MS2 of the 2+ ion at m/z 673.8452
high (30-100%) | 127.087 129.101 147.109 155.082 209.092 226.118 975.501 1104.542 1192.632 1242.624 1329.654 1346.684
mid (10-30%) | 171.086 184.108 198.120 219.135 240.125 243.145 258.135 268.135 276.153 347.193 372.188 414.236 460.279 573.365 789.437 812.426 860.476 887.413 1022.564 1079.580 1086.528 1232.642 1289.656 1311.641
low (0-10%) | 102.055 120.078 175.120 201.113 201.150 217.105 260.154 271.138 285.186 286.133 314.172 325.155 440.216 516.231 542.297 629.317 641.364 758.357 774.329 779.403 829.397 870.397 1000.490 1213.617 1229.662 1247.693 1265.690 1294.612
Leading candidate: NKEDASELLAEK
Conf.: 99%
Mods: none
Molecular formula: C56H95N15O23
Calculated monoisotopic mass: 1345.6725 Da
Precursor error: +2.5 ppm
Share of listed intensity explained: 45%
Measured neutral mass: 1345.676 Da
Order taken from the database: S6-E7, E11-K12
Peak identities:
276.153  y(2)+
347.193  y(3)+
460.279  y(4)+
573.365  y(5)+
789.437  y(7)+
860.476  y(8)+
975.501  y(9)+
1104.542  y(10)+
1232.642  y(11)+
243.145  b(2)+
372.188  b(3)+
774.329  b(7)+
887.413  b(8)+
1000.490  b(9)+
129.101  y(1)-H2O+
1086.528  y(10)-H2O+
226.118  b(2)-NH3+
870.397  b(8)-NH3+
1346.684  p+
314.172  internal LAE
102.055  E immonium

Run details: The enzyme used for digestion was trypsin.